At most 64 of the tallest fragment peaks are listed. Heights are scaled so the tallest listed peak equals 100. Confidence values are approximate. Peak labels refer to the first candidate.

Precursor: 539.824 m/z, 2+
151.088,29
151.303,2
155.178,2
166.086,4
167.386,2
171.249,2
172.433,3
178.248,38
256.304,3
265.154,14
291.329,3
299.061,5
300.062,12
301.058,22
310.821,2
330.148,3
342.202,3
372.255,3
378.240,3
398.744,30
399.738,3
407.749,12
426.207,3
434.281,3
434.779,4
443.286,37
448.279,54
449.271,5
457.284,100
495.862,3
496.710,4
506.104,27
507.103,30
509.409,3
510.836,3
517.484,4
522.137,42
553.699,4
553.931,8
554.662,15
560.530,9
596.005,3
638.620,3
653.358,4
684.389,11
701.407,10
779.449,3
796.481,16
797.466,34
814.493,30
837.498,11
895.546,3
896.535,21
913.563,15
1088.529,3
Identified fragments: [(166.086, "y1 +F"), (265.154, "y2 +V"), (378.240, "y3 +L"), (837.498, "y7"), (701.407, "b6"), (814.493, "b7 +L"), (407.749, "b7++"), (913.563, "b8 +V"), (457.284, "b8++"), (684.389, "b6-NH3"), (342.202, "b6-H2O++"), (796.481, "b7-H2O"), (797.466, "b7-NH3"), (398.744, "b7-H2O++"), (895.546, "b8-H2O"), (896.535, "b8-NH3"), (448.279, "b8-H2O++")]
First choice: QLGRFVLVF
ID confidence: almost certain, 99%
Mods: none; Matched intensity: 51%; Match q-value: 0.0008; Protein: Cytoplasmic dynein 1 heavy chain 1 (DYNC1H1, Q14204); Residues: 1922-1930; Protein's organism: Homo sapiens

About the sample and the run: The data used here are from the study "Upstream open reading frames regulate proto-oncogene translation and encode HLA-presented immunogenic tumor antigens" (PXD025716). The sample is from Homo sapiens. Recorded for this sample: material: CD34-enriched hematopoietic progenitor cells from mobilized blood; clinical group: benign (no hematological malignancy); extract: HLA class I peptides (W6/32 immunoaffinity); method: nano-LC-MS/MS, Orbitrap Fusion Lumos, CID, positive. No protease digestion was performed before the peptides were measured. Precursor fragmentation: CID.